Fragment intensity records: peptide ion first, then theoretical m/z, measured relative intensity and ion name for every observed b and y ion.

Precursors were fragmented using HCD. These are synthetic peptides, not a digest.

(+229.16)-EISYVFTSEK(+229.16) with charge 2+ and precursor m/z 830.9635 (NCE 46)
359.213(100) = b1
376.276(20) = y1
472.297(38) = b2
505.318(6) = y2
559.329(53) = b3
592.350(9) = y3
693.398(8) = y4
722.392(25) = b4
821.461(11) = b5
840.466(5) = y5
939.535(2) = y6
968.529(3) = b6

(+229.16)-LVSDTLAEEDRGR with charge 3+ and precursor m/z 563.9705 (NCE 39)
175.119(17) = y1
194.624(94) = y3++
232.140(25) = y2
252.138(33) = y4++
316.659(25) = y5++
343.254(36) = b1
381.180(8) = y6++
388.242(28) = y3
416.699(17) = y7++
442.323(28) = b2
473.241(8) = y8++
503.268(6) = y4
523.765(92) = y9++
529.355(14) = b3
581.278(6) = y10++
624.794(14) = y11++
632.311(6) = y5
644.382(100) = b4
674.329(19) = y12++
729.885(3) = b11++
745.429(61) = b5
758.396(11) = b12++
761.354(6) = y6
832.391(8) = y7
858.513(14) = b6
1058.593(3) = b8
1302.663(6) = b10

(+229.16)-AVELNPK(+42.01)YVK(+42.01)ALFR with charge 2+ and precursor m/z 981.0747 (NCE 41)
175.119(32) = y1
301.207(85) = b1
322.187(9) = y2
400.276(52) = b2
435.271(7) = y3
506.309(12) = y4
529.318(100) = b3
642.402(32) = b4
676.414(11) = y5
756.445(52) = b5
775.482(5) = y6
853.498(8) = b6
938.546(13) = y7
1023.604(9) = b7
1205.704(35) = y9
1319.747(13) = y10
1432.831(7) = y11
1561.874(6) = y12

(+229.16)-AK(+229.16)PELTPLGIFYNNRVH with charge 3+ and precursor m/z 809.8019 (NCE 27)
156.077(37) = y1
255.145(2) = y2
301.207(4) = b1
329.736(14) = b2++
401.701(2) = y6++
411.246(1) = y3
442.784(31) = b4++
475.236(6) = y7++
499.326(29) = b5++
525.289(3) = y4
531.778(2) = y8++
549.850(100) = b6++
560.288(5) = y9++
598.376(4) = b7++
639.332(8) = y5
654.918(33) = b8++
658.465(6) = b2
665.357(30) = y11++
683.429(43) = b9++
715.881(5) = y12++
739.971(27) = b10++
802.395(16) = y6
813.505(12) = b11++
884.561(2) = b4
895.037(2) = b12++
949.464(22) = y7
997.645(5) = b5
1062.548(5) = y8
1064.099(2) = y16++
1087.130(3) = b15++
1098.692(13) = b6
1119.569(17) = y9
1136.665(20) = b16++
1232.653(3) = y10
1308.829(1) = b8
1329.706(19) = y11
1430.754(2) = y12
1543.838(2) = y13

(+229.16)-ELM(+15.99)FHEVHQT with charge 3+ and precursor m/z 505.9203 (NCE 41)
120.066(20) = y1
248.124(6) = y2
359.213(67) = b1
375.680(1) = y6++
385.183(8) = y3
449.214(2) = y7++
452.233(48) = b5++
472.297(100) = b2
484.251(6) = y4
516.755(52) = b6++
566.289(8) = b7++
613.294(3) = y5
619.332(42) = b3
634.818(1) = b8++
750.353(3) = y6
766.401(37) = b4
903.460(5) = b5
1032.502(8) = b6
1131.571(2) = b7